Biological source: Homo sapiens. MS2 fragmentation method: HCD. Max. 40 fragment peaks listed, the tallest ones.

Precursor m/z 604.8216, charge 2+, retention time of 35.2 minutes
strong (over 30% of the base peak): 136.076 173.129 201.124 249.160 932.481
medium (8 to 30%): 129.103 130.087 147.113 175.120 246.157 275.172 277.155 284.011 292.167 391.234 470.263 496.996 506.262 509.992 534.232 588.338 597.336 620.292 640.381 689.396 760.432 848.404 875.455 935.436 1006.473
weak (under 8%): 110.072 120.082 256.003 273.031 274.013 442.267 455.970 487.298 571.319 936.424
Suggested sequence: YLGN(+0.98)ATTIQAR
How sure: 99%
Mods: deamidation on N4
Elemental formula: C52H85N15O18
Error: +7.4 ppm
Backbone bonds with an ion: 7 of 10
Protein: Protein FAM43A (FAM43A, Q8N2R8)
Location: 74-84
Residues whose order the peaks leave open: Y1-L2, I8-Q9
Fragment ions:
136.076  imm. Y
175.120  y1
246.157  y2
249.160  a2
277.155  b2
487.298  y4
571.319  y5-NH3
689.396  y6
760.432  y7
875.455  y8
932.481  y9